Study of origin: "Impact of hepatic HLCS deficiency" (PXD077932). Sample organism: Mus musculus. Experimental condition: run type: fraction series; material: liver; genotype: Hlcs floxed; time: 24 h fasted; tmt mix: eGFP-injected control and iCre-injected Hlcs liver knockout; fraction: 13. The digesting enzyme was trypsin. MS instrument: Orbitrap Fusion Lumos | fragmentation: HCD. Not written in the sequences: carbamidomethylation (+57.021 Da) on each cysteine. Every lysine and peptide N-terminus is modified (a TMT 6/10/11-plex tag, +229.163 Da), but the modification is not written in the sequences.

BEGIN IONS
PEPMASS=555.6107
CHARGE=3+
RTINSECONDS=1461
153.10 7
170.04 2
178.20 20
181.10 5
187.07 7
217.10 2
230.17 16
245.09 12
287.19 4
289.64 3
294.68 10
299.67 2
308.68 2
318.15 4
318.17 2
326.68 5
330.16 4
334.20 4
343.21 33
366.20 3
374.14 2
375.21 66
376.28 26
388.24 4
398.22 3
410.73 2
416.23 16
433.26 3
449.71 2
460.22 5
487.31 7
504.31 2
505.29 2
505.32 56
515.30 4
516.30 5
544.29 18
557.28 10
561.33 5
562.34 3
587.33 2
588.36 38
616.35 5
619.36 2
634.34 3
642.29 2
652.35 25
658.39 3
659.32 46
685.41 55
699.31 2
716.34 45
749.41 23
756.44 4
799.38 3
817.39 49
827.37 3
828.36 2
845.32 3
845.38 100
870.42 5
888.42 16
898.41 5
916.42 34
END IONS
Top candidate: GEQDGEAPM(ox)EK
Confidence: confident, 99%
PTMs: oxidation on M9
Elemental formula: C63[13C]8H115N15[15N]2O26S
Error: -1.6 ppm
Matched intensity: 87%
Backbone bonds with an ion: 10 of 10
Species: Mus musculus
Stretches of unproven order: none
What each peak is: 376.28 = y1, 505.32 = y2, 652.35 = y3, 326.68 = y3^2, 749.41 = y4, 375.21 = y4^2, 410.73 = y5^2, 287.19 = b1, 416.23 = b2, 544.29 = b3, 659.32 = b4, 716.34 = b5, 845.38 = b6, 916.42 = b7, 487.31 = y2-H2O, 588.36 = y3-CH4SO, 634.34 = y3-H2O, 294.68 = y3-CH4SO^2, 318.17 = y3-NH3^2, 685.41 = y4-CH4SO, 343.21 = y4-CH4SO^2, 366.20 = y4-H2O^2, 756.44 = y5-CH4SO, 398.22 = b2-H2O, 642.29 = b4-NH3, 699.31 = b5-NH3, 827.37 = b6-H2O, 828.36 = b6-NH3, 898.41 = b7-H2O, 388.24 = a2, 516.30 = a3, 817.39 = a6, 888.42 = a7, 187.07 = internal GE, 217.10 = internal PM(ox)-CO, 245.09 = internal PM(ox), 374.14 = internal PM(ox)E, 230.17 = tag ion